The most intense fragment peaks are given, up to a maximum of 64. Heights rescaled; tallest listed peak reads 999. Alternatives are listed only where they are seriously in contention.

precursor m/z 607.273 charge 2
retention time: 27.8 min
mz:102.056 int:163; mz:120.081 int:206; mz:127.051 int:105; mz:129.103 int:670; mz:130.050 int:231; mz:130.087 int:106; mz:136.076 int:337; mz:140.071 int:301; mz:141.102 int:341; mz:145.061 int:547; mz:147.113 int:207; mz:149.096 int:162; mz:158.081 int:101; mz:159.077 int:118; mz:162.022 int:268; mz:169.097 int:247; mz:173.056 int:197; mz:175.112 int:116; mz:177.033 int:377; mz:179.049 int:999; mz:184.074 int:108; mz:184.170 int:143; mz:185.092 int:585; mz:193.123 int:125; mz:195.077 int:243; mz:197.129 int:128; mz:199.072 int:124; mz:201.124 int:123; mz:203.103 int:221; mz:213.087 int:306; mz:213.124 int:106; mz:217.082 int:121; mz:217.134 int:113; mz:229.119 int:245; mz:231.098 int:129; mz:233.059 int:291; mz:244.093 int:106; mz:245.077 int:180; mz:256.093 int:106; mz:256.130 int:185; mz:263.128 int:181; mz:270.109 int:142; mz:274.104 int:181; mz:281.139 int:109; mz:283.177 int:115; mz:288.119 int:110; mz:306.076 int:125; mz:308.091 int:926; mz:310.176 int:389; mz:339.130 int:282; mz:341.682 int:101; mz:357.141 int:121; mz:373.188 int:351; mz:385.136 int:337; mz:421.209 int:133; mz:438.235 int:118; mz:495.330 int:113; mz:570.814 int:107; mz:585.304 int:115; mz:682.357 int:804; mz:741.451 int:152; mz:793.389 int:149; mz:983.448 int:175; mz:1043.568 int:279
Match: ETGDEPFQYK
Conf.: 0.99
Formula: C54H76N12O20
Cleavages seen: 7 of 9
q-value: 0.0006
Residues the ladder does not order: E1-T2, D4-E5
Explained peaks: 682.357 -> y5; 129.103 -> y1-18; 310.176 -> y2; 373.188 -> int. PFQ; 136.076 -> immonium Y; 385.136 -> b4-18; 213.087 -> b2-18; 203.103 -> a2; 147.113 -> y1; 120.081 -> immonium F; 274.104 -> int. TGD; 983.448 -> y8; 102.056 -> a1; 793.389 -> y6-18; 270.109 -> b3-18; 421.209 -> y3-17; 231.098 -> b2; 438.235 -> y3; 585.304 -> y4; 288.119 -> b3; 256.093 -> int. TGD-18; 130.087 -> y1-17; 341.682 -> y5(2+)

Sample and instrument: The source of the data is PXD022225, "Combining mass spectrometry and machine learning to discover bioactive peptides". The sample derives from Mus musculus. Heat-stabilized tissue extracted with 0.5% acetic acid or 6 M urea, 10 kDa MWCO filtration, C8 StageTips, no reduction/alkylation; nano-LC C18 160 min gradient on Q Exactive/QE HF, top6 HCD DDA. The samples were not digested with a protease. The experiment used HCD for fragmentation.